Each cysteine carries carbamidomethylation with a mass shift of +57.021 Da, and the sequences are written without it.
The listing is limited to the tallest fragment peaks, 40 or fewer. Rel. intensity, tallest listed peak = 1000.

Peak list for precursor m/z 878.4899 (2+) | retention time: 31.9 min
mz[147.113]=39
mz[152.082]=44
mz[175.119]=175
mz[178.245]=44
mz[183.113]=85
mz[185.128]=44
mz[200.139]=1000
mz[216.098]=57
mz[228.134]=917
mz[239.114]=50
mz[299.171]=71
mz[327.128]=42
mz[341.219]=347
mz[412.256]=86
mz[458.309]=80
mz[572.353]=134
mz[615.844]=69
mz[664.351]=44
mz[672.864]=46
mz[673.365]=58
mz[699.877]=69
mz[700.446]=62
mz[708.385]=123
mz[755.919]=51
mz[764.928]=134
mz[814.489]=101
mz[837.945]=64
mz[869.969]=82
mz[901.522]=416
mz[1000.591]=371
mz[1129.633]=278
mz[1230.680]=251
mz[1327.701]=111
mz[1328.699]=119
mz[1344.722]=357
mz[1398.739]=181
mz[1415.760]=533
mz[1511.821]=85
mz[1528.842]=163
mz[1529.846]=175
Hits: {"NIIANTEVSNKNGLLR": "70%", "NIIANTEVSNKNGLIR": "30%"}
Leucine and isoleucine cannot be told apart here.
Measured neutral mass: 1754.965 Da
Ions assigned for the first candidate: 200.139 -> a2, 228.134 -> b2, 1415.760 -> y13, 901.522 -> y8, 1000.591 -> y9, 1344.722 -> y12, 341.219 -> b3, 1129.633 -> y10, 1230.680 -> y11, 1398.739 -> y13-NH3, 1529.846 -> y14 isotope, 175.119 -> y1, 1528.842 -> y14, 764.928 -> y14 2+, 572.353 -> y5, 708.385 -> y13 2+, 1328.699 -> y12-NH3 isotope, 1327.701 -> y12-NH3, 814.489 -> y7, 412.256 -> b4, 1511.821 -> y14-NH3, 869.969 -> precursor-NH3 2+, 458.309 -> y4, 299.171 -> IAN internal, 699.877 -> y13-NH3 2+, 615.844 -> y11 2+, 700.446 -> y6, 673.365 -> y12 2+ isotope, 216.098 -> NT internal, 755.919 -> y14-H2O 2+, 672.864 -> y12 2+, 664.351 -> y12-NH3 2+, 185.128 -> IA internal

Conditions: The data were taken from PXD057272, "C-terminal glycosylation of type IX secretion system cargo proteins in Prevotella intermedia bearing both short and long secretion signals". The specimen is from Prevotella intermedia ATCC 25611 = DSM 20706. Sample conditions: strain: ATCC 25611; medium: brain-heart infusion and tryptic soy broth with hemin, vitamin K and cysteine; time: 24 h growth. Digestion enzyme: trypsin. What were the spectra measured on? Orbitrap Fusion Lumos.